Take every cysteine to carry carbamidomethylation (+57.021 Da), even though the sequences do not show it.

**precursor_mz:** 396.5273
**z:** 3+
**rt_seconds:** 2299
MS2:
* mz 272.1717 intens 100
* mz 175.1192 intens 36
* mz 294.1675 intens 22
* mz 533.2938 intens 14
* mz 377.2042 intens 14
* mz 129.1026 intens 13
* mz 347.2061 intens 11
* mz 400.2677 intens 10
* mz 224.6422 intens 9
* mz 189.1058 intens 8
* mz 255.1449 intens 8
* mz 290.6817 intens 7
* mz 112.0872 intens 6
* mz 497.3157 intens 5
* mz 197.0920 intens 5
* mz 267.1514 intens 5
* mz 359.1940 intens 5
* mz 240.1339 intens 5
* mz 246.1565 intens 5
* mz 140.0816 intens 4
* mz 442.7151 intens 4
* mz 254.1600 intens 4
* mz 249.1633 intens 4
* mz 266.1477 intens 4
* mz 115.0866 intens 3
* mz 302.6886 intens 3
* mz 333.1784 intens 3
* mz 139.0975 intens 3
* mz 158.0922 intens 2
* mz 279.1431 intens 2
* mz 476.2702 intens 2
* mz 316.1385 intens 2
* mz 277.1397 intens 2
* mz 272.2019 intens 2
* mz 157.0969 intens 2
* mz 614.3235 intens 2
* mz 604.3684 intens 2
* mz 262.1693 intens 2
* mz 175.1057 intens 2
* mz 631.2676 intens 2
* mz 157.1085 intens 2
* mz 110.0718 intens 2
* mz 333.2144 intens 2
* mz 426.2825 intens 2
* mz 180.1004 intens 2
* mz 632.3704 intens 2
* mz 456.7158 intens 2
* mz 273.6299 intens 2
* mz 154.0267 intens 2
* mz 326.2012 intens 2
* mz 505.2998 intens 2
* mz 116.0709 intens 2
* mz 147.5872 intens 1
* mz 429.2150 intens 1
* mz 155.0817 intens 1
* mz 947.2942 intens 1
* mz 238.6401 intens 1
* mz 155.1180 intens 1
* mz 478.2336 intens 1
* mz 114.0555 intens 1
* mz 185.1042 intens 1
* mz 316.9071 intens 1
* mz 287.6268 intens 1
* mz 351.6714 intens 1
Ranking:
1. RHT(+79.97)VGVADPR: 99%
Modified residues: phosphorylation on T3
Explained intensity: 67%
Cleavages seen: 5 of 9
From protein: Serine/threonine-protein kinase SIK3 (SIK3, Q9Y2K2)
Residues: 467-476
Neutral mass: 1186.560 Da
Ions assigned: immonium H = 110.0718, immonium R-NH3 = 112.0872, int VG-CO = 129.1026, b2 2+ = 147.5872, int VG = 157.0969, y1-H2O = 157.1085, y1-NH3 = 158.0922, y1 = 175.1192, b3-H3PO4 2+ = 189.1058, b4-H3PO4 2+ = 238.6401, y2-H2O = 254.1600, y2-NH3 = 255.1449, b5-H3PO4 2+ = 267.1514, y2 = 272.1717, b2-NH3 = 277.1397, b4 2+ = 287.6268, b2 = 294.1675, b5 2+ = 316.1385, b3-H3PO4 = 377.2042, b4-H3PO4 = 476.2702, b5-H3PO4 = 533.2938, y6 = 614.3235, b5 = 631.2676, b6-H3PO4 = 632.3704

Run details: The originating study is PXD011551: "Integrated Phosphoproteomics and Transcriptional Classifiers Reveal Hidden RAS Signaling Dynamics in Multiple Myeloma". Derived from Homo sapiens. Experimental condition: health: multiple myeloma; strain: MM.1S; extract: phosphopeptide enrichment (Fe3+-IMAC). Enzymatic digestion was performed using trypsin. Mass spectrometer: Q Exactive Plus. Fragmentation method: HCD.